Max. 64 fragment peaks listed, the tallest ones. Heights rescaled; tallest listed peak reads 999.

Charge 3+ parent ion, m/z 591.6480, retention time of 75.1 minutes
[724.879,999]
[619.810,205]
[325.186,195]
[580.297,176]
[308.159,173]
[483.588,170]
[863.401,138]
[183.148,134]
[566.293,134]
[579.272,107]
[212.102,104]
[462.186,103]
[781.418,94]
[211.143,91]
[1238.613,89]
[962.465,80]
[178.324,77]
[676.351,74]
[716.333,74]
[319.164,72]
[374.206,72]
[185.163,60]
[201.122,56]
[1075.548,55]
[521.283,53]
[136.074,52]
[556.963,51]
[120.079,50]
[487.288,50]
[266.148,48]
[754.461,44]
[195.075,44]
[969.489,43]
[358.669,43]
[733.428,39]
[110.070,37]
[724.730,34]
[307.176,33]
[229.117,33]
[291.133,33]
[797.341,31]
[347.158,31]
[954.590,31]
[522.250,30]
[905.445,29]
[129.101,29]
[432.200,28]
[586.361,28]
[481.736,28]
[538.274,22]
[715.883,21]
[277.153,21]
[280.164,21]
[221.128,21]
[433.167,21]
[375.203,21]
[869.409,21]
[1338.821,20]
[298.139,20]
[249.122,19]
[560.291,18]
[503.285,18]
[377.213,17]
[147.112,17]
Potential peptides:
1. NPLPIYLVFHGGSGSSK - 0.99
Formula: C82H125N21O23
Calculated monoisotopic mass: 1771.9257 Da
Explained intensity: 72%
Bonds covered: 11 of 16
Ion assignments:
| m/z | ion |
|---|---|
| 110.070 | immonium H |
| 120.079 | immonium F |
| 129.101 | y1-H2O |
| 136.074 | immonium Y |
| 147.112 | y1 |
| 183.148 | int(PL-CO) |
| 195.075 | b2-NH3 |
| 211.143 | int(PL) |
| 212.102 | b2 |
| 277.153 | int(IY) |
| 307.176 | b3-H2O |
| 308.159 | b3-NH3 |
| 325.186 | b3 |
| 358.669 | y8++ |
| 374.206 | int(PIY) |
| 432.200 | y9++ |
| 481.736 | y10++ |
| 483.588 | y14+++ |
| 487.288 | int(LPIY) |
| 521.283 | y15+++ |
| 522.250 | y6 |
| 538.274 | y11++ |
| 579.272 | y7 |
| 586.361 | int(PIYLV) |
| 619.810 | y12++ |
| 676.351 | y13++ |
| 716.333 | y8 |
| 724.879 | y14++ |
| 733.428 | int(PIYLVF) |
| 781.418 | y15++ |
| 863.401 | y9 |
| 962.465 | y10 |
| 1075.548 | y11 |
| 1238.613 | y12 |

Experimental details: Organisms in this study: Yarrowia lipolytica and Rhodotorula toruloides. Conditions of this sample: strain: IFO0880; material: cells; method: label-free data-dependent acquisition, Orbitrap Fusion Lumos. Proteolysis was carried out with trypsin. Fragmentation technique: HCD.